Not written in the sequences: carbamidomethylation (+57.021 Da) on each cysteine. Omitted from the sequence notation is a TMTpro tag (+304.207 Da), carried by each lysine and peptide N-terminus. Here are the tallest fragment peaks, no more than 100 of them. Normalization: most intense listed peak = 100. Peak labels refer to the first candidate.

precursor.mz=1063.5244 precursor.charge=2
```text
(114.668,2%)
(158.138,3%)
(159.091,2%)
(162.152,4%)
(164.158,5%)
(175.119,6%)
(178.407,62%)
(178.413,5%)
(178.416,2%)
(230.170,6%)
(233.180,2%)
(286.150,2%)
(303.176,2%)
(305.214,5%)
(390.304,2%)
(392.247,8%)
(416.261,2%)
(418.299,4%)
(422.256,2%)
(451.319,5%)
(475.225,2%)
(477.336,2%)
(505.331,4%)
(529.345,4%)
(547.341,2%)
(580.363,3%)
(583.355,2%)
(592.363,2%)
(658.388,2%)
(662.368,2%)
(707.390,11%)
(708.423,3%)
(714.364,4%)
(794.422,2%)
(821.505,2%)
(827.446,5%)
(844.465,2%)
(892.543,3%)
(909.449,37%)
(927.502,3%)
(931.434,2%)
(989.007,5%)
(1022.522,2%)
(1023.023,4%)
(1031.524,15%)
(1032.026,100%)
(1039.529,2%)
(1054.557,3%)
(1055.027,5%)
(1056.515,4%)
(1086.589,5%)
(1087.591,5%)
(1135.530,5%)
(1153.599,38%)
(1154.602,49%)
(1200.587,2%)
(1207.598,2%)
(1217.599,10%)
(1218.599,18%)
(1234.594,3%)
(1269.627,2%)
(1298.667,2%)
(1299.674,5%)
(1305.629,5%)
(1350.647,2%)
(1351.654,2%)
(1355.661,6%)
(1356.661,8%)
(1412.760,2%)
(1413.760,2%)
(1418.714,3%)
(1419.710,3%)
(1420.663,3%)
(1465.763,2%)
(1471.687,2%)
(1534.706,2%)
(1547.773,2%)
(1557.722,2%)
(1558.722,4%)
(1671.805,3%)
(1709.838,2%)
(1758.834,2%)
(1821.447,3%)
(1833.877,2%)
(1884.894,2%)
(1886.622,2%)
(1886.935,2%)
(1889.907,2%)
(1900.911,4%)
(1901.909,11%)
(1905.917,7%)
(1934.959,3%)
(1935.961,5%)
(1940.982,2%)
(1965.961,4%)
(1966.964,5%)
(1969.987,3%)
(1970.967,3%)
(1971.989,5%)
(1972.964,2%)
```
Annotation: 175.119 y1 +R, 303.176 y2 +Q, 416.261 y3 +L, 529.345 y4 +L, 658.388 y5 +E, 844.465 y6 +W, 1217.599 y9 +PEM(+15.99), 392.247 b1 +S, 505.331 b2 +L, 592.363 b3 +S, 707.390 b4 +D, 794.422 b5 +S, 909.449 b6 +D, 286.150 y2-17, 827.446 y6-17, 927.502 y7-64, 1153.599 y9-64, 1355.661 y11-64, 1557.722 y13-64, 477.336 a2, 1031.524 precursor-64^2, 159.091 imm(W), 305.214 tag ion, 1154.602 y9-64 M+1, 1356.661 y11-64 M+1
Likeliest peptide: SLSDSDPEM(+15.99)WELLQR
Confidence: 99%
Explained intensity: 36%
Backbone bonds with an ion: 12 of 14
Termini: one end was not made by the enzyme
Residues the ladder does not order: P7-M9

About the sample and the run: The sample material stems from Homo sapiens. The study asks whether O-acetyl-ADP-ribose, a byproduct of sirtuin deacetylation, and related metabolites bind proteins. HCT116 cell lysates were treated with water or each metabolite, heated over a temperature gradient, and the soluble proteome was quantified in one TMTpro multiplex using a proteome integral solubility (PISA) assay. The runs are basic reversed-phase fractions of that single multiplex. Sample details: strain: HCT116; material: cell lysate; extract: soluble fraction after 48-58 °C heat gradient; multiplexed treatments: water control, O-acetyl-ADP-ribose, ADP-ribose, nicotinamide, NAD, AMP (1 mM each). Protease for the digest: trypsin. Instrument: Orbitrap Fusion Lumos (fragmentation by HCD).